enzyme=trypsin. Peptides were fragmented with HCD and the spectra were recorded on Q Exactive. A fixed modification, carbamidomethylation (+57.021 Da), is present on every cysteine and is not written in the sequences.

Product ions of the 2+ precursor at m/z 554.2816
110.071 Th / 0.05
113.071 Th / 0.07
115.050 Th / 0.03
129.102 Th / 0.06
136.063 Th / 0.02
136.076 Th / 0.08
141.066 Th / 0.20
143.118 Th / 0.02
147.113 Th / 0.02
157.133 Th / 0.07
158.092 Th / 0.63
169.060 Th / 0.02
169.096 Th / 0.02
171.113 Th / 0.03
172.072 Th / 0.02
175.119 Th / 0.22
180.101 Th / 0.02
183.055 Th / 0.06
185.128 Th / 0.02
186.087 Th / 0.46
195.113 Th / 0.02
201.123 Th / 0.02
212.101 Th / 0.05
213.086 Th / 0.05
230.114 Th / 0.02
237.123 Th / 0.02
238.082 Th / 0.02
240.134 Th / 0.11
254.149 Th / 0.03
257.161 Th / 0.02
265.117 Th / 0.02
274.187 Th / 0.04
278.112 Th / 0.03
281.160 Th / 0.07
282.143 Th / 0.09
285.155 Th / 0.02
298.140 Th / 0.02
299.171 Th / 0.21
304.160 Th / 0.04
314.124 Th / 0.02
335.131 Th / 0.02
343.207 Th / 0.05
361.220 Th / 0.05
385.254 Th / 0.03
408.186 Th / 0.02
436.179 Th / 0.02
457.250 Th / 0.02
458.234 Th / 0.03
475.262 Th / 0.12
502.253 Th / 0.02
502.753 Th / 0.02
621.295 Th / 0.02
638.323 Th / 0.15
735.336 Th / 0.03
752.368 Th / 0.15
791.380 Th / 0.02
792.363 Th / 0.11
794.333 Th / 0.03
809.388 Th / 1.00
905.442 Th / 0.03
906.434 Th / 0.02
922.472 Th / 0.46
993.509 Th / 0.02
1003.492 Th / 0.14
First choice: NALGNYNSVR (near certain, 99%)
Mods: none; Monoisotopic mass: 1106.5469 Da; Precursor mass error: +1.6 ppm; Bond coverage: 9 of 9
Annotation:
110.071 Th / 0.05 = n/a
113.071 Th / 0.07 = n/a
115.050 Th / 0.03 = n/a
129.102 Th / 0.06 = n/a
136.063 Th / 0.02 = n/a
136.076 Th / 0.08 = Y immonium
141.066 Th / 0.20 = n/a
143.118 Th / 0.02 = internal LG-CO
147.113 Th / 0.02 = n/a
157.133 Th / 0.07 = internal AL-CO
158.092 Th / 0.63 = a2
169.060 Th / 0.02 = b2-NH3
169.096 Th / 0.02 = n/a
171.113 Th / 0.03 = internal LG
172.072 Th / 0.02 = internal GN
175.119 Th / 0.22 = y1
180.101 Th / 0.02 = n/a
183.055 Th / 0.06 = n/a
185.128 Th / 0.02 = internal AL
186.087 Th / 0.46 = b2
195.113 Th / 0.02 = n/a
201.123 Th / 0.02 = n/a
212.101 Th / 0.05 = n/a
213.086 Th / 0.05 = n/a
230.114 Th / 0.02 = n/a
237.123 Th / 0.02 = n/a
238.082 Th / 0.02 = n/a
240.134 Th / 0.11 = n/a
254.149 Th / 0.03 = n/a
257.161 Th / 0.02 = y2-NH3
265.117 Th / 0.02 = n/a
274.187 Th / 0.04 = y2
278.112 Th / 0.03 = internal NY
281.160 Th / 0.07 = b3-H2O
282.143 Th / 0.09 = b3-NH3
285.155 Th / 0.02 = internal LGN
298.140 Th / 0.02 = n/a
299.171 Th / 0.21 = b3
304.160 Th / 0.04 = n/a
314.124 Th / 0.02 = n/a
335.131 Th / 0.02 = n/a
343.207 Th / 0.05 = y3-H2O
361.220 Th / 0.05 = y3
385.254 Th / 0.03 = n/a
408.186 Th / 0.02 = n/a
436.179 Th / 0.02 = n/a
457.250 Th / 0.02 = y4-H2O
458.234 Th / 0.03 = y4-NH3
475.262 Th / 0.12 = y4
502.253 Th / 0.02 = n/a
502.753 Th / 0.02 = n/a
621.295 Th / 0.02 = y5-NH3
638.323 Th / 0.15 = y5
735.336 Th / 0.03 = y6-NH3
752.368 Th / 0.15 = y6
791.380 Th / 0.02 = y7-H2O
792.363 Th / 0.11 = y7-NH3
794.333 Th / 0.03 = n/a
809.388 Th / 1.00 = y7
905.442 Th / 0.03 = y8-NH3
906.434 Th / 0.02 = n/a
922.472 Th / 0.46 = y8
993.509 Th / 0.02 = y9
1003.492 Th / 0.14 = n/a